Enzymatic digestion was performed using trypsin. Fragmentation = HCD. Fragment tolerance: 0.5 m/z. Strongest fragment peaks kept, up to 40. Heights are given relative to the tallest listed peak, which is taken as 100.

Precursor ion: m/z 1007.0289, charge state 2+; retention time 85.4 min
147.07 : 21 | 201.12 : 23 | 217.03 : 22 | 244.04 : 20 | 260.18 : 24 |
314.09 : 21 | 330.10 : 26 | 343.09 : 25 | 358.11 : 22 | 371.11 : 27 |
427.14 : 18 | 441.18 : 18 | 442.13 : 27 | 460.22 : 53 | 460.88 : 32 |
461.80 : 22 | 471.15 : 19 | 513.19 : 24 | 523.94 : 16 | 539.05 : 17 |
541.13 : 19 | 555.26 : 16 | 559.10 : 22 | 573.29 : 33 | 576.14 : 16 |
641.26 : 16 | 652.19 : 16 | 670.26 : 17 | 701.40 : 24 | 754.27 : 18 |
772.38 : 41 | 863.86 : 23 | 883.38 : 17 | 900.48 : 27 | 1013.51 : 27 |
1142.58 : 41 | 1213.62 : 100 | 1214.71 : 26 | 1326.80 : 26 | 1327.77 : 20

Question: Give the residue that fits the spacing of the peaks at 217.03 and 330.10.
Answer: Observed 113.07, residue mass 113.08, matched to leucine or isoleucine (L/I).

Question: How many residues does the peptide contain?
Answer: A total of 18 residues.

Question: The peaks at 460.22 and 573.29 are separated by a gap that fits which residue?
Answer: The interval measures 113.07 and matches leucine or isoleucine (L/I), residue mass 113.08.

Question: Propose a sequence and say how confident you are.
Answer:
- TDLNDQIAELQAQIAELK, 99%

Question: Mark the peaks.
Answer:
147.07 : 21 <y1+> | 201.12 : 23 <?> | 217.03 : 22 <b2+> | 244.04 : 20 <?> | 260.18 : 24 <y2+> |
314.09 : 21 <?> | 330.10 : 26 <b3+> | 343.09 : 25 <?> | 358.11 : 22 <?> | 371.11 : 27 <y3-H2O+> |
427.14 : 18 <b4-NH3+> | 441.18 : 18 <?> | 442.13 : 27 <y4-H2O+> | 460.22 : 53 <y4+> | 460.88 : 32 <?> |
461.80 : 22 <?> | 471.15 : 19 <?> | 513.19 : 24 <?> | 523.94 : 16 <?> | 539.05 : 17 <?> |
541.13 : 19 <b5-H2O+> | 555.26 : 16 <y5-H2O+> | 559.10 : 22 <b5+> | 573.29 : 33 <y5+> | 576.14 : 16 <?> |
641.26 : 16 <?> | 652.19 : 16 <?> | 670.26 : 17 <b6-NH3+> | 701.40 : 24 <y6+> | 754.27 : 18 <?> |
772.38 : 41 <y7+> | 863.86 : 23 <?> | 883.38 : 17 <y8-NH3+> | 900.48 : 27 <y8+> | 1013.51 : 27 <y9+> |
1142.58 : 41 <y10+> | 1213.62 : 100 <y11+> | 1214.71 : 26 <y11+ iso1> | 1326.80 : 26 <y12+> | 1327.77 : 20 <y12+ iso1>